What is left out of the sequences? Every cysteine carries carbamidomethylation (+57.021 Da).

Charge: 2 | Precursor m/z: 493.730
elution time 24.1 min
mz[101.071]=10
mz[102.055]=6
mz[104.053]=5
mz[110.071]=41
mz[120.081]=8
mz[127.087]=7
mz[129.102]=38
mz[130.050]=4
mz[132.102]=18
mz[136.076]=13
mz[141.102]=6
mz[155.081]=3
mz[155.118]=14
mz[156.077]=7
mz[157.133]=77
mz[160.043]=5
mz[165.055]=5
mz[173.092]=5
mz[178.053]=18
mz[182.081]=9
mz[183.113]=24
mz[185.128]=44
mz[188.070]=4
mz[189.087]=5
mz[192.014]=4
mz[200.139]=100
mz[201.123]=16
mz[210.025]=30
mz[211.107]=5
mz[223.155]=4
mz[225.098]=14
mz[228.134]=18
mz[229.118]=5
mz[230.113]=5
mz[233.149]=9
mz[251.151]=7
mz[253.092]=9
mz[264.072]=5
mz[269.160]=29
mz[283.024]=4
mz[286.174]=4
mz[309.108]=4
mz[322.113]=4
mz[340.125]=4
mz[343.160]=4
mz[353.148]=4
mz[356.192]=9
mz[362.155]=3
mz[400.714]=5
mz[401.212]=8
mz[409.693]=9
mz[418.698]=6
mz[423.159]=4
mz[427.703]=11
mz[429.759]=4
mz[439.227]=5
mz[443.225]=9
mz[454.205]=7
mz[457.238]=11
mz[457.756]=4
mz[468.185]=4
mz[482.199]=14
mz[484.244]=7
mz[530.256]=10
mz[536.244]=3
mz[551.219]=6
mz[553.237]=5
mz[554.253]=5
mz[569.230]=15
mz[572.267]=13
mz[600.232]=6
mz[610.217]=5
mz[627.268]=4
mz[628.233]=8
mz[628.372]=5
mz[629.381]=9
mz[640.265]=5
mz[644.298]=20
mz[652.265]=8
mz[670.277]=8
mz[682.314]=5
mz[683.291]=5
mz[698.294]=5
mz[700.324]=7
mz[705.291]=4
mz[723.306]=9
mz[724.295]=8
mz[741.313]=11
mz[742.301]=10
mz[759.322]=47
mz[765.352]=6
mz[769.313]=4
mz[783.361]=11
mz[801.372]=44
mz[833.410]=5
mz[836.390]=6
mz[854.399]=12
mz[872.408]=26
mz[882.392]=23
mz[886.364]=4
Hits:
#1 NLDNSSSHL, secure
Modifications: none
Monoisotopic mass: 985.4465 Da
Backbone bonds with an ion: 8 of 8
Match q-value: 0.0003
Protein: FSD1-like protein (FSD1L, Q9BXM9)
Protein's organism: Homo sapiens
Identified fragments:
mz,ion
110.071,immonium H
132.102,y1
200.139,a2
211.107,b2-NH3
228.134,b2
251.151,y2-H2O
269.160,y2
343.160,b3
356.192,y3
427.703,y8-H2O++
443.225,y4
530.256,y5
627.268,y6-NH3
644.298,y6
741.313,y7-H2O
742.301,y7-NH3
759.322,y7
854.399,y8-H2O
872.408,y8

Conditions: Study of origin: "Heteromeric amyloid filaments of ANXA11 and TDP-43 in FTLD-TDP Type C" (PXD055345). Organism(s): Homo sapiens. Conditions of this sample: material: prefrontal cortex, sarkosyl-insoluble filament extract; clinical group: FTLD-TDP type C; extract: sarkosyl-insoluble, chymotrypsin digest; fraction: 1. The protease used was chymotrypsin. The mass spectrometer used was Q Exactive Plus, with HCD as the fragmentation method.